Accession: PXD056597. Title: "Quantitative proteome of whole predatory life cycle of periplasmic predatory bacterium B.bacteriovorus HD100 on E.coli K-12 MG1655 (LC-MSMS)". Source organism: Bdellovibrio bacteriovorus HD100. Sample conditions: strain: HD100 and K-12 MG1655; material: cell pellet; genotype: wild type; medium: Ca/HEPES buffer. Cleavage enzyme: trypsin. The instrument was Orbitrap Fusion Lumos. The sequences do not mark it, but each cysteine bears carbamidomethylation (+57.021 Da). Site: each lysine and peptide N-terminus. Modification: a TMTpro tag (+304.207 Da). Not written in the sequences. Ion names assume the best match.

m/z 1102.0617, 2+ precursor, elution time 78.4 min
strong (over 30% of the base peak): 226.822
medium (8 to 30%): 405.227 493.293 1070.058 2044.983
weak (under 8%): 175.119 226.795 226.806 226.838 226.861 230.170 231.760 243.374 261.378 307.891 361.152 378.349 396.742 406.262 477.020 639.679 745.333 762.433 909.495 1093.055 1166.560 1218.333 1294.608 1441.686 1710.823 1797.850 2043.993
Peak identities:
y1	175.12
y3	405.23
y11	1166.56
y12	1294.61
y13	1441.69
y16	1710.82
y17	1797.85
b1	406.26
b2	493.29
b5	762.43
b6	909.50
p-18^2+	1093.06
Top candidate: TSPTAFQGLGANSFDMVR
P(correct): 90%
Elemental formula: C90[13C]7H152N24[15N]2O30S
Theoretical neutral mass: 2202.1064 Da
Bond coverage: 7 of 17
Source protein: 3-deoxy-7-phosphoheptalonate synthase/chorismate mutase (aroAG, Q6MHQ5)
Residues: 120-137
Observed mass: 2202.109 Da